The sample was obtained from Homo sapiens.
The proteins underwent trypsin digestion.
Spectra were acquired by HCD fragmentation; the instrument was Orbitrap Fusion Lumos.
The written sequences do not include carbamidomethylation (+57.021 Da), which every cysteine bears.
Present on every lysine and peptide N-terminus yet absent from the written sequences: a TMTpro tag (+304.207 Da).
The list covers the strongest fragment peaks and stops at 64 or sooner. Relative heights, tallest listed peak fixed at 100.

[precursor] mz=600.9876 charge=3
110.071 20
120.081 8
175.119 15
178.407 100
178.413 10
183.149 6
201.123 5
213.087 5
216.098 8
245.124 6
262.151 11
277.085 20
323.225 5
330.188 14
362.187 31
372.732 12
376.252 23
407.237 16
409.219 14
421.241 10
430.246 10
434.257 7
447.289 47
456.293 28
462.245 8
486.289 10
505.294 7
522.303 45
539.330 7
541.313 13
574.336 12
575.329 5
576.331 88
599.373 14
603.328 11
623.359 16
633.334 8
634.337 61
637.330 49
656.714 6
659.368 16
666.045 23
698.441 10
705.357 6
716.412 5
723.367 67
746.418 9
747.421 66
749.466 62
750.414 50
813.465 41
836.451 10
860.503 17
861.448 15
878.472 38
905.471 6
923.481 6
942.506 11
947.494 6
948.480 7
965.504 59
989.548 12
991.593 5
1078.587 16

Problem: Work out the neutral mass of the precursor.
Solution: The calculation (m/z − 1.00728) × 3 returns 1799.941 Da.

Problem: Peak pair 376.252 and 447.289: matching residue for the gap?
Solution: The difference is 71.037, which corresponds to alanine (A), residue mass 71.037.

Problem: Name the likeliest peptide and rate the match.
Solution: AAEM[Oxidation]LSQLDLFSR 0.99

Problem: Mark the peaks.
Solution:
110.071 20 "?"
120.081 8 "F immonium"
175.119 15 "y1"
178.407 100 "?"
178.413 10 "?"
183.149 6 "?"
201.123 5 "internal-LS"
213.087 5 "?"
216.098 8 "internal-SQ"
245.124 6 "y2-NH3"
262.151 11 "y2"
277.085 20 "internal-EM[Oxidation]"
323.225 5 "?"
330.188 14 "?"
362.187 31 "?"
372.732 12 "?"
376.252 23 "b1"
407.237 16 "?"
409.219 14 "y3"
421.241 10 "?"
430.246 10 "?"
434.257 7 "?"
447.289 47 "b2"
456.293 28 "?"
462.245 8 "?"
486.289 10 "?"
505.294 7 "?"
522.303 45 "y4"
539.330 7 "?"
541.313 13 "?"
574.336 12 "?"
575.329 5 "?"
576.331 88 "b3"
599.373 14 "?"
603.328 11 "?"
623.359 16 "?"
633.334 8 "?"
634.337 61 "?"
637.330 49 "y5"
656.714 6 "?"
659.368 16 "b4-CH4SO"
666.045 23 "?"
698.441 10 "?"
705.357 6 "b4-H2O"
716.412 5 "?"
723.367 67 "b4"
746.418 9 "?"
747.421 66 "?"
749.466 62 "?"
750.414 50 "y6"
813.465 41 "?"
836.451 10 "b5"
860.503 17 "?"
861.448 15 "y7-NH3"
878.472 38 "y7"
905.471 6 "b6-H2O"
923.481 6 "b6"
942.506 11 "?"
947.494 6 "y8-H2O"
948.480 7 "y8-NH3"
965.504 59 "y8"
989.548 12 "?"
991.593 5 "?"
1078.587 16 "y9"

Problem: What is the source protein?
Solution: Immunoglobulin-binding protein 1 (IGBP1, P78318), residues 52 to 64.

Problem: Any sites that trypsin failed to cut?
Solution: Zero.

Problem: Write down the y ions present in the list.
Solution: y1, y2, y3, y4, y5, y6, y7, y8 and y9.